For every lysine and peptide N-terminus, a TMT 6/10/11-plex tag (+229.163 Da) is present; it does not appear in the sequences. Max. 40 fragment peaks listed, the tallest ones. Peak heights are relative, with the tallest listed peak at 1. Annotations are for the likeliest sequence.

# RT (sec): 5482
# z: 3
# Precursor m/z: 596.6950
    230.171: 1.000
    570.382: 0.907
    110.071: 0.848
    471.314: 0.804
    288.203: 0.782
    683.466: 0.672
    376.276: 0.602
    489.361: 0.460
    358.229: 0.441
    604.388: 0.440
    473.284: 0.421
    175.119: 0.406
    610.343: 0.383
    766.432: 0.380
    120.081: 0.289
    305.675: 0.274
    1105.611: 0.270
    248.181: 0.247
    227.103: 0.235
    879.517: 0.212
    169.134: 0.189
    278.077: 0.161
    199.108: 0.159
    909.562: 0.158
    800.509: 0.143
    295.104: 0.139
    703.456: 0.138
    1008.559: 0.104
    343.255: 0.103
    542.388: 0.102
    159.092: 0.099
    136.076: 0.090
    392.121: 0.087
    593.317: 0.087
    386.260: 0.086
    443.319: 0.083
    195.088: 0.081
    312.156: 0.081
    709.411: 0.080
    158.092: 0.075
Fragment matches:
  175.119 y1
  288.203 y2
  473.284 y4
  610.343 y5
  305.675 y5 2+
  709.411 y6
  766.432 y7
  879.517 y8
  1008.559 y9
  1105.611 y10
  358.229 b1
  471.314 b2
  570.382 b3
  683.466 b4
  909.562 b6
  158.092 y1-NH3
  593.317 y5-NH3
  443.319 a2
  542.388 a3
  195.088 internal HG
  199.108 internal PE-CO
  227.103 internal PE
  110.071 immonium H
  230.171 cleaved tag
Peptide call: QLVLPELGVHGQLR, probability 0.99
Mods: only the fixed ones | Formula: C78[13C]4H139N22[15N]O21 | Calculated mass: 1787.0620 Da | Explained intensity: 73% | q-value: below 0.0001 | Protein's organism: Homo sapiens | Neutral mass: 1787.063 Da | Stretches of unproven order: G11-Q12

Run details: Source organism: Homo sapiens. FASP trypsin digestion, 6-plex TMT labelling, HPLC peptide fractionation, TiO2 phosphopeptide enrichment; nano-LC (EASY-nLC 1000) C18 gradient with formic acid/acetonitrile, Orbitrap Exploris 480, DDA top-15 HCD. Sample details: strain: HUDEP2; material: cells; mixed conditions: wild type and HBB knockout. Protein digestion was performed with trypsin. Precursor fragmentation: HCD.